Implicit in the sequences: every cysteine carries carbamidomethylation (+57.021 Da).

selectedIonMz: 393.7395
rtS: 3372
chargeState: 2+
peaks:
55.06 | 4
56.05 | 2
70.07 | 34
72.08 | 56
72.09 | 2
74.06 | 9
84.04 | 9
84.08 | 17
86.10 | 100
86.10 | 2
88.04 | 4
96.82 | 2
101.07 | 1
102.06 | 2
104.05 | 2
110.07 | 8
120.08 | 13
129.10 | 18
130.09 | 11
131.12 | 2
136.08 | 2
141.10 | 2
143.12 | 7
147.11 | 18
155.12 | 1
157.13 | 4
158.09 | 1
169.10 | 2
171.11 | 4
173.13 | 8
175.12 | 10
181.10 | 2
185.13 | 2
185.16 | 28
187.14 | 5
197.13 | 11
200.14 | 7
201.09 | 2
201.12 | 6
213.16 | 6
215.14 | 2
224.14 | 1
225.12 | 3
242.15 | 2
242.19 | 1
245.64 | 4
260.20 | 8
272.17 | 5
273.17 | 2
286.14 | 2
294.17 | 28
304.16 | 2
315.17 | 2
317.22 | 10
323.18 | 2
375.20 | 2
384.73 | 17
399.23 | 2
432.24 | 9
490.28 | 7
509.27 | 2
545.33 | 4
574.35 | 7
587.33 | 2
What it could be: {"QLIDGIK": "secure"}
Calculated mass: 785.4647 Da
Cleavages seen: 5 of 6
Protein's organism: Escherichia coli
Neutral mass: 785.464 Da
Order not shown by the fragments: Q1-L2
Fragment assignments:
mz,ion
84.04,Imm-Q-NH3
84.08,Imm-K-NH3
86.10,Imm-L/I
88.04,Imm-D
101.07,a1
129.10,y1-H2O
130.09,y1-NH3
147.11,y1
224.14,b2-H2O
225.12,b2-NH3
242.15,b2
242.19,y2-H2O
260.20,y2
273.17,y5^2
286.14,internal IDG
317.22,y3
384.73,p-H2O^2
399.23,internal LIDG
432.24,y4
509.27,b5-H2O
545.33,y5

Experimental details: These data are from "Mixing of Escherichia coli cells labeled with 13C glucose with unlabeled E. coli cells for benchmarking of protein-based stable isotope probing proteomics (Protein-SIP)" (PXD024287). Organism of origin: Escherichia coli. Conditions of this sample: strain: K-12; material: cell pellet; medium: M9 minimal medium with glucose. Digestion: trypsin. The instrument in this experiment was Q Exactive Plus; ions were fragmented by HCD.